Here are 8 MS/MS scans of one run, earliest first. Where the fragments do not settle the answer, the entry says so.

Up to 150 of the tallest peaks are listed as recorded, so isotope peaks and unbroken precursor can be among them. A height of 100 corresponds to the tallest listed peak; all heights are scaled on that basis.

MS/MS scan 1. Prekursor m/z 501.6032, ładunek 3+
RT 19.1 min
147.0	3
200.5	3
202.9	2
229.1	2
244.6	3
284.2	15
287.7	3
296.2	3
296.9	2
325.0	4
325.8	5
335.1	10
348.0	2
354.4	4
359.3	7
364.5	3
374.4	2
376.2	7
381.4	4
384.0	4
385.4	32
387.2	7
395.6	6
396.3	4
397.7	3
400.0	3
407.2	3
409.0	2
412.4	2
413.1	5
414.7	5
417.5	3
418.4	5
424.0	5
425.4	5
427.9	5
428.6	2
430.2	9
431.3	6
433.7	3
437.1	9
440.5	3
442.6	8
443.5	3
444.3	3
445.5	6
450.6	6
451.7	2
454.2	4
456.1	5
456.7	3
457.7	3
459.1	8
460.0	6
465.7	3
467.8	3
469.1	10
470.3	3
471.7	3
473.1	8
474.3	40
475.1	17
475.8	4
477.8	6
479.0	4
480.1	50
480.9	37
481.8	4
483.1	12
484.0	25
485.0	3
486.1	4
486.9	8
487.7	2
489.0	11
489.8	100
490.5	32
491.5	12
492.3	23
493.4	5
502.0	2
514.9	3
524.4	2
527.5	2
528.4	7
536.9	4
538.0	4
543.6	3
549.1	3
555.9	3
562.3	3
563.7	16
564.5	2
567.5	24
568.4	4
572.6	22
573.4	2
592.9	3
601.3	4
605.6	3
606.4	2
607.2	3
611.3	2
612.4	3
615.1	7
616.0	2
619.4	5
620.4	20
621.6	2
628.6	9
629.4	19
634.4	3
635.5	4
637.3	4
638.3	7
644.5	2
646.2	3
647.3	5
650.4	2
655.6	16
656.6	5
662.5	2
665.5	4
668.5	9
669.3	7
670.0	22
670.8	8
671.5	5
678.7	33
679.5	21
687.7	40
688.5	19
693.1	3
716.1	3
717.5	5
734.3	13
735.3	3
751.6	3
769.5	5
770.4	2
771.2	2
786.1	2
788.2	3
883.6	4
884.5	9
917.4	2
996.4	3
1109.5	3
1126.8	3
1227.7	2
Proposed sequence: KTM(+15.99)EIN(+0.98)TTHAIVK (confidence 98%)
Calculated monoisotopic mass: 1501.7810 Da; Precursor mass error: +4.5 ppm; Residues the ladder does not order: T2-I5
Fragment ions: 687.7 is y12++; 678.7 is b12++; 490.5 is y9-H2O++; 385.4 is y7++; 567.5 is y5; 670.0 is b12-H2O++; 572.6 is b10++; 620.4 is b11-H2O++; 629.4 is b11++; 563.7 is y10++ or b10-H2O++; 284.2 is y5++; 734.3 is b6; 469.1 is b8++; 335.1 is y6++; 430.2 is y4; 668.5 is y6; 884.5 is y8; 442.6 is y8++; 619.4 is b5; 769.5 is y7; 568.4 is y5 isotope; 735.3 is b6 isotope; 147.0 is y1; 770.4 is y7 isotope

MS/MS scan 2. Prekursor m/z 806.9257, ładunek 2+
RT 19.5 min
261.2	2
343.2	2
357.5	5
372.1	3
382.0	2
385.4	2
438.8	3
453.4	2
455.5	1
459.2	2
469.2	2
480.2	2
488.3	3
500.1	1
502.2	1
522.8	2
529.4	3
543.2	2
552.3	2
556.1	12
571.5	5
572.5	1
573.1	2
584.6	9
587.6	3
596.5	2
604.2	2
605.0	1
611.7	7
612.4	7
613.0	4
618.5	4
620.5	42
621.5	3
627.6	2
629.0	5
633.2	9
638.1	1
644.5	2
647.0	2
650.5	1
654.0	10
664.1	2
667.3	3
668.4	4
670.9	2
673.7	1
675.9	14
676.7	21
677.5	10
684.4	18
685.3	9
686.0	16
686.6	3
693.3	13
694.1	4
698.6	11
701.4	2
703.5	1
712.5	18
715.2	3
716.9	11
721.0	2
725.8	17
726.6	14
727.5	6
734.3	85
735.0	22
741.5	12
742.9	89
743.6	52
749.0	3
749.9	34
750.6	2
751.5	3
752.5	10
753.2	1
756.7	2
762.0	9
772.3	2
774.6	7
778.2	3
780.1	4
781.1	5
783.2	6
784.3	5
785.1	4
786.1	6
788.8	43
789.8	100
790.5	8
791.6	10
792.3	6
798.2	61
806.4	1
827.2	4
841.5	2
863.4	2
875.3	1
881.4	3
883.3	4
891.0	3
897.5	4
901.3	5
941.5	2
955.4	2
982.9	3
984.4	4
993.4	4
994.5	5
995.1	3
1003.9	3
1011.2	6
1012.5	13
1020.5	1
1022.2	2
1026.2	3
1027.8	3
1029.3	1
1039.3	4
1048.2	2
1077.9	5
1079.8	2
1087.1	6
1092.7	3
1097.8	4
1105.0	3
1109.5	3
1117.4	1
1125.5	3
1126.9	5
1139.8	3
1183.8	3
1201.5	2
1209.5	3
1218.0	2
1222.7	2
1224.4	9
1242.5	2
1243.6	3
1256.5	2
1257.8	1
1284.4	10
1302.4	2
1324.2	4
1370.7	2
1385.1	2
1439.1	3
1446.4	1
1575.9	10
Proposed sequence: VKEVKQEFVVQNK, carrying a calcium ion in place of two protons (+37.947 Da) at an undetermined site (confidence 90%)
Fragment ions: 734.3 is y6; 798.2 is parent-H2O++; 684.4 is a6 or y11-H2O++; 712.5 is b6; 693.3 is y11++; 1012.5 is y8-NH3; 584.6 is b5; 1224.4 is b10; 901.3 is y7; 488.3 is y4; 1125.5 is b9; 372.1 is y3-NH3; 261.2 is y2; 1256.5 is y10

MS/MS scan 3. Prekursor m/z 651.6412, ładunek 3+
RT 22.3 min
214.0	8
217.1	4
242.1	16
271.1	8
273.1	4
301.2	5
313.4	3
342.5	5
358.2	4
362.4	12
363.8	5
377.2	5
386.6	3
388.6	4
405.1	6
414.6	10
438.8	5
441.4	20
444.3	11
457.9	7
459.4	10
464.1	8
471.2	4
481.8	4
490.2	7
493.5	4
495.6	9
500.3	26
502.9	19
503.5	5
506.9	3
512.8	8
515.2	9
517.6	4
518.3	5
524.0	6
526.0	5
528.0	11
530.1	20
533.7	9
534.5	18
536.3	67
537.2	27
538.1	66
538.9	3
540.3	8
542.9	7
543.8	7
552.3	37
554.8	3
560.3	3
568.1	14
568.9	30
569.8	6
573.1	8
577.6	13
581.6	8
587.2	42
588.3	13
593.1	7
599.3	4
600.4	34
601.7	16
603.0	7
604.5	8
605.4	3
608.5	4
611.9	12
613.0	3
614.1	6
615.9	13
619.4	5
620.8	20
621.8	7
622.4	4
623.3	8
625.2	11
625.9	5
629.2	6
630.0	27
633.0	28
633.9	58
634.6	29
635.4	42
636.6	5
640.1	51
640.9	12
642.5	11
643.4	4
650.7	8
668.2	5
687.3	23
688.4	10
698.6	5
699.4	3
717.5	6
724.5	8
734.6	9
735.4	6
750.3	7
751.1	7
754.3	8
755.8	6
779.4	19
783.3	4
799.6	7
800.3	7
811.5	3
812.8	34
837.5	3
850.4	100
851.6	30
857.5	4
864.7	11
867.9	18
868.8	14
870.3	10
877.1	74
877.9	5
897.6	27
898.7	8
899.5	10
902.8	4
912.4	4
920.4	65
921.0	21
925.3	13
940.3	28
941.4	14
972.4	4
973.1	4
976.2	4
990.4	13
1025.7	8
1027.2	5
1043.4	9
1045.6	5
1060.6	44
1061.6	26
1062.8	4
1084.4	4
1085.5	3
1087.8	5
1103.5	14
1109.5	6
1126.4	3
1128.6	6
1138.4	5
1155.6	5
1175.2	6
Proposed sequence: unassigned

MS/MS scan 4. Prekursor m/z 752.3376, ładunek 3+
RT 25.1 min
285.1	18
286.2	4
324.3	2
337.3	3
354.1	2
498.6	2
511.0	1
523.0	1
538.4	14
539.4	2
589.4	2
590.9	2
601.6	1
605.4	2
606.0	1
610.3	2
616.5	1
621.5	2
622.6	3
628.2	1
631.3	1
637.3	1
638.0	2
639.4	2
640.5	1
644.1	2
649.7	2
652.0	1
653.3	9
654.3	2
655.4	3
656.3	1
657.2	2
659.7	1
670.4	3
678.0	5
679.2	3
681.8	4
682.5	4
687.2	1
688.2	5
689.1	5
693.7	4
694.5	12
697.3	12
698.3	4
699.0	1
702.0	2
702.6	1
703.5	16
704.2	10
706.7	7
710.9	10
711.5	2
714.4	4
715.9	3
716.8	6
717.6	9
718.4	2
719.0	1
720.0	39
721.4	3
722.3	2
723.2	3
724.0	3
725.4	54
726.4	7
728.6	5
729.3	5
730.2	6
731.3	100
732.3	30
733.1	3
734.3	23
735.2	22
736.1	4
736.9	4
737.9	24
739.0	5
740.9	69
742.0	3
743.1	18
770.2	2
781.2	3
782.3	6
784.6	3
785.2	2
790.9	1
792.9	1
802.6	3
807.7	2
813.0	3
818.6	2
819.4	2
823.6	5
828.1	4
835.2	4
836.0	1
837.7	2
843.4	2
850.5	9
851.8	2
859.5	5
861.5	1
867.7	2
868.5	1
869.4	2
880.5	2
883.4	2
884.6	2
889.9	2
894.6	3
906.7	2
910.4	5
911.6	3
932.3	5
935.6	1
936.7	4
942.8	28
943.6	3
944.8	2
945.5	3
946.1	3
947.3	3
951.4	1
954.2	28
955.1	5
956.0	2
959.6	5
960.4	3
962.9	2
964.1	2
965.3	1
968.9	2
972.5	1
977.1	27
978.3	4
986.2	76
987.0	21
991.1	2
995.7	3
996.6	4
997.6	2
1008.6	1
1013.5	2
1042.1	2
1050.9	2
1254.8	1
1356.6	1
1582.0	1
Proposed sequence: FHSSESGEEM(+15.99)TTLKDYVTR and a sodium ion in place of a proton (+21.982 Da), position not fixed by the fragments (confidence 90%)
Fragment ions: 986.2 is y17++; 942.8 is y16++; 977.1 is y17-H2O++; 737.9 is b13++; 285.1 is b2; 703.5 is y18+++; 538.4 is y4; 694.5 is b18+++; 697.3 is b6; 653.3 is y5; 850.5 is b15-H2O++; 859.5 is b15++; 823.6 is y14++; 698.3 is b6 isotope; 894.6 is y7; 883.4 is b8; 654.3 is y5 isotope; 539.4 is y4 isotope; 610.3 is b5

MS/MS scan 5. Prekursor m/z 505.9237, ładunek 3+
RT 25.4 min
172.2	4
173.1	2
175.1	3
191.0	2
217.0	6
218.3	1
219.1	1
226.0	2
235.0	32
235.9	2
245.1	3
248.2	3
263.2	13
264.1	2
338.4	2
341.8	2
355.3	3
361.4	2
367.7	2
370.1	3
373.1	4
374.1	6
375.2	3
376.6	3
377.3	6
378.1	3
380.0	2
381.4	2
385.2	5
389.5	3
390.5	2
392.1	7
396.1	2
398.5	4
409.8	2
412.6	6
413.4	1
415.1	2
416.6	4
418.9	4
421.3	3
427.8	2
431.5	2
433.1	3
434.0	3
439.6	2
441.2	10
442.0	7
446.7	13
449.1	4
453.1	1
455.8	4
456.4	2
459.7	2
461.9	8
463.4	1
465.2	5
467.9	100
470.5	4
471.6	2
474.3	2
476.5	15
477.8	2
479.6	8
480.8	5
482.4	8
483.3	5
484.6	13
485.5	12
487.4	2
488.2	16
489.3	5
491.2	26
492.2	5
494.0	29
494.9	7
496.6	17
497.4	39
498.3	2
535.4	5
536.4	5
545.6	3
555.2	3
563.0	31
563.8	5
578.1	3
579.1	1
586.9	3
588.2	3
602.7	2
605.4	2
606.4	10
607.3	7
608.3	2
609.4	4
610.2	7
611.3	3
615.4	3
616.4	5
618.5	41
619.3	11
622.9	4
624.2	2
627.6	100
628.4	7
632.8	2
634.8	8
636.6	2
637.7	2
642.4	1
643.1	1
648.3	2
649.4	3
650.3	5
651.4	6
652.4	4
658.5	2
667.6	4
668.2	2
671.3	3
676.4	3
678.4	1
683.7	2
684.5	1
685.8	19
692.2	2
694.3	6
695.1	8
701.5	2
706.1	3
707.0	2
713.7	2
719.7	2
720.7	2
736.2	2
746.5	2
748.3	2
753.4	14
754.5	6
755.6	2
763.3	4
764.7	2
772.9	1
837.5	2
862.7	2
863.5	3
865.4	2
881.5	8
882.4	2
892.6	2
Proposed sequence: DFEDKKFAC(+71.04)LTK (confidence 90%)
Calculated monoisotopic mass: 1514.7439 Da; Precursor mass error: +3.5 ppm; Residues the ladder does not order: D4-K5
Fragment ions: 627.6 is y10++; 467.9 is y11+++; 618.5 is y10-H2O++; 235.0 is a2; 563.0 is y9++; 491.2 is b8++; 685.8 is b11++; 753.4 is y6; 263.2 is b2; 446.7 is b7-H2O++; 606.4 is y5; 441.2 is y7++; 482.4 is b8-H2O++; 634.8 is b10++; 881.5 is y7; 392.1 is b3; 754.5 is y6 isotope; 535.4 is y4; 248.2 is y2; 361.4 is y3; 882.4 is y7 isotope

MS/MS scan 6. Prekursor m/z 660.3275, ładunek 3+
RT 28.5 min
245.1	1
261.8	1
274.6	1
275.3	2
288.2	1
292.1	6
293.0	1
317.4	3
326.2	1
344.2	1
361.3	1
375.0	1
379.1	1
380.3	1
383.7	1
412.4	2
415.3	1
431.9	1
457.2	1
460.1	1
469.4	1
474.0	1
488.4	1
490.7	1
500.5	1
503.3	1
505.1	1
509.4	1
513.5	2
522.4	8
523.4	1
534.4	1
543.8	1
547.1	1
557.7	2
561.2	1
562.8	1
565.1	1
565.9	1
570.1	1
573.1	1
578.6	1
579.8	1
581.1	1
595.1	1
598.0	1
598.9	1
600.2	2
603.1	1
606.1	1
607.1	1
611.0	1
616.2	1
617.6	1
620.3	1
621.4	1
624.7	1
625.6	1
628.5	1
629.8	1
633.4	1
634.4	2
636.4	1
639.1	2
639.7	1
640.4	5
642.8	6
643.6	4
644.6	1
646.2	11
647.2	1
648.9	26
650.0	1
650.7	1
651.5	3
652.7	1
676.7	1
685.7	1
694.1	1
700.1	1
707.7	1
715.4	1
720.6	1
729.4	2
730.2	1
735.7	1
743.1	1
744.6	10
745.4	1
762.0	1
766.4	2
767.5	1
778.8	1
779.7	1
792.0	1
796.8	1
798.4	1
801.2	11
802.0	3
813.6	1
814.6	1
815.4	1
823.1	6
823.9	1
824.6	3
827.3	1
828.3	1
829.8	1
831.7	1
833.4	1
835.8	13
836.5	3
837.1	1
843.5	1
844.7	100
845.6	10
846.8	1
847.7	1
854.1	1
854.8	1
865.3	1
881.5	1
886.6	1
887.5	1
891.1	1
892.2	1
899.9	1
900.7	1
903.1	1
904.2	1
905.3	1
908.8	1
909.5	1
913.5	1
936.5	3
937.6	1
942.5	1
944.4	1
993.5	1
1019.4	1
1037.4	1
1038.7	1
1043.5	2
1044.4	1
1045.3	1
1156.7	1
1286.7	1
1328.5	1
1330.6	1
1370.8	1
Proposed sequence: unidentified

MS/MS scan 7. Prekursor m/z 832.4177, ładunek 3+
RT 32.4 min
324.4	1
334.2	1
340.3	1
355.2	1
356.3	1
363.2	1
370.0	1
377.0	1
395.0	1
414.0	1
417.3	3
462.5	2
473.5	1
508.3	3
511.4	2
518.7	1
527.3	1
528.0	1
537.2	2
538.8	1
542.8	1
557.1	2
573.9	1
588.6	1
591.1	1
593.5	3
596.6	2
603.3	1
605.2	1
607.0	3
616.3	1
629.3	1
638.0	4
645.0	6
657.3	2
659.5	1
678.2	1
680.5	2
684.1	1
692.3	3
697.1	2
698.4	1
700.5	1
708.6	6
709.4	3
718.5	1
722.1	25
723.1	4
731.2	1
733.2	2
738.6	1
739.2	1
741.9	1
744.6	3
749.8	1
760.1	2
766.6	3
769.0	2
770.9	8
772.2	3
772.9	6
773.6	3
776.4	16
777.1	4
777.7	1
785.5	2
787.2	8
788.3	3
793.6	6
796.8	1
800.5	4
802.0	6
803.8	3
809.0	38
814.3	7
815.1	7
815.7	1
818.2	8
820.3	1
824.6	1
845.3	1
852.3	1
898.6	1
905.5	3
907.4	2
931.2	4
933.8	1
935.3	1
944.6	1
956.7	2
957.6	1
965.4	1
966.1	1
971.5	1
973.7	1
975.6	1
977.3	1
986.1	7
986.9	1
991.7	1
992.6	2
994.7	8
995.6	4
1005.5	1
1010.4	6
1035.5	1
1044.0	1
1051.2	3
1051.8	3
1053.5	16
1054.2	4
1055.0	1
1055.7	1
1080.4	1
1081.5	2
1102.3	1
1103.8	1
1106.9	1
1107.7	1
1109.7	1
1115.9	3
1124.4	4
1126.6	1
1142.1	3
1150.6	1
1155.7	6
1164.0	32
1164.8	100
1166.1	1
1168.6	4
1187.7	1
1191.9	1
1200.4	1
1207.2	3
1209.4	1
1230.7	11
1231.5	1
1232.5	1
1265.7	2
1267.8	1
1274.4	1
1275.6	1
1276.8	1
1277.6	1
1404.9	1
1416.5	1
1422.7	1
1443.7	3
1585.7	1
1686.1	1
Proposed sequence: APPEIQTTIEQPDPYTTITTTR + a sodium ion in place of a proton (+21.982 Da) (site open) (confidence 90%)
Fragment ions: 1164.0 is y20++; 722.1 is b13++; 776.4 is y7-NH3; 1053.5 is y9; 1230.7 is b11; 994.7 is y17++; 793.6 is y7; 772.9 is y13++; 1168.6 is y10; 1115.9 is y19++; 607.0 is b11-H2O++; 508.3 is b5; 692.3 is y6; 956.7 is y8; 1265.7 is y11; 957.6 is y8 isotope

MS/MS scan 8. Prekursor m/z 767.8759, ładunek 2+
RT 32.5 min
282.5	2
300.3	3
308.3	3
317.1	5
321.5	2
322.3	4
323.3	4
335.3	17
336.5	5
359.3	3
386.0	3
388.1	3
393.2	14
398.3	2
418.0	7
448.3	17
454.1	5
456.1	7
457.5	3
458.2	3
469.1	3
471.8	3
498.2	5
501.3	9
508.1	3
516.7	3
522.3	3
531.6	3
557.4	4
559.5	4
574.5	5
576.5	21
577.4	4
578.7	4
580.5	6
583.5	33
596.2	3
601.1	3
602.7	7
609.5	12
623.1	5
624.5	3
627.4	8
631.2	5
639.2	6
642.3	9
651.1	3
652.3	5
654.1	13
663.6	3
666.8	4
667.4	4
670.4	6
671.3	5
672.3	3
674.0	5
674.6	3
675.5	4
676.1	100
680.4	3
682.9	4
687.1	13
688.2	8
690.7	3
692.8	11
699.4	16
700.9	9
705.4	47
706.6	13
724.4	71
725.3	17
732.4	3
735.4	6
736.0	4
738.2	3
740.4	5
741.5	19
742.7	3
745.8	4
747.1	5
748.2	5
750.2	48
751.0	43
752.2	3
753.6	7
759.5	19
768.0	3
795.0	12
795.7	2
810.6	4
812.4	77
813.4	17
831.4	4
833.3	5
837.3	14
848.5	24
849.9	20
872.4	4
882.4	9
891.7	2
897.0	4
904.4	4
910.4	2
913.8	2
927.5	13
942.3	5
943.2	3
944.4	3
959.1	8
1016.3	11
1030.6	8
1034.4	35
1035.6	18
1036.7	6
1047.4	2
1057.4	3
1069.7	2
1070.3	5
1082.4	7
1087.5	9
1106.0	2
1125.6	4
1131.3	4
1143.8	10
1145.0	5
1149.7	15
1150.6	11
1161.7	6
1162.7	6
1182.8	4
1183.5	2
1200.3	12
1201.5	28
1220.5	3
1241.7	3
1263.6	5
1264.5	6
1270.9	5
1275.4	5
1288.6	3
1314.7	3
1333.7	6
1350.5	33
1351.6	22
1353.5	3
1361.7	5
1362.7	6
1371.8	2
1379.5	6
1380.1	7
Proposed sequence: AISNDWE(+14.02)EQLSTK (confidence 90%)
Calculated monoisotopic mass: 1533.7311 Da; Precursor mass error: +4.0 ppm; Residues the ladder does not order: A1-I2, S11-K13
Fragment ions: 676.1 is y11++; 812.4 is b7-H2O; 705.4 is y6; 1034.4 is y8; 1350.5 is y11; 848.5 is y7; 1351.6 is y11 isotope; 576.5 is y5; 1035.6 is y8 isotope; 335.3 is y3; 813.4 is b7-H2O isotope; 448.3 is y4; 1149.7 is y9; 706.6 is y6 isotope; 1150.6 is y9 isotope; 501.3 is b5; 1087.5 is b9; 670.4 is b6-NH3; 1263.6 is y10; 577.4 is y5 isotope; 1183.5 is b10-NH3

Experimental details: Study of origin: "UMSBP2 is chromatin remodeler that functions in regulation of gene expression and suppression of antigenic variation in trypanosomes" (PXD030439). Sample source (organism): Trypanosoma brucei. The sample was digested using trypsin. How were the spectra acquired? On LTQ Orbitrap, using CID. MS2 resolution: low (0.5 m/z tolerance).